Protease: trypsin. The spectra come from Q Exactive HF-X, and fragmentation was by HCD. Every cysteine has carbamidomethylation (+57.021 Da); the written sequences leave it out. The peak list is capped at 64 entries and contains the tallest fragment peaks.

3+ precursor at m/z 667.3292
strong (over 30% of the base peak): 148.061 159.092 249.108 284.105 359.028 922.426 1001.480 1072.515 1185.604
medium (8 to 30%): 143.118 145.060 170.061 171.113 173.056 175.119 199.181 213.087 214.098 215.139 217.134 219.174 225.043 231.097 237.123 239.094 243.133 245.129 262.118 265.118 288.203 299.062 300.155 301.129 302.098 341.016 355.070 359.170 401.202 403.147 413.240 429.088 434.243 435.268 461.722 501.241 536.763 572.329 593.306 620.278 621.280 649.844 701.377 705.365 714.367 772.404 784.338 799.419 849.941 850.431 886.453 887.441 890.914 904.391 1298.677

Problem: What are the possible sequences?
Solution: N[Deamidated]GETGLELLADNAEHFIR
Confidence in the match: 95%

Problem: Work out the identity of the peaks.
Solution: 175.119 y1 | 288.203 y2 | 435.268 y3 | 572.329 y4 | 701.377 y5 | 772.404 y6 | 886.453 y7 | 1001.480 y8 | 501.241 y8^2+ | 1072.515 y9 | 536.763 y9^2+ | 1185.604 y10 | 593.306 y10^2+ | 1298.677 y11 | 649.844 y11^2+ | 714.367 y12^2+ | 799.419 y14^2+ | 849.941 y15^2+ | 173.056 b2 | 302.098 b3 | 403.147 b4 | 705.365 y12-H2O^2+ | 145.060 a2 | 300.155 int GLE | 401.202 int ETGL | 413.240 int GLEL

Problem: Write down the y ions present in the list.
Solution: y1, y2, y3, y4, y5, y6, y7, y8, y9, y10, y11, y12, y14 and y15.

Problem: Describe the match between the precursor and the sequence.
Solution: Theoretical m/z 667.3288; mass error +0.5 ppm.

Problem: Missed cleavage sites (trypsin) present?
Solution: No.

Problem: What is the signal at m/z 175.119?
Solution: The annotation at m/z 175.119 is y1, which stands for the last residue (R), charge 1+.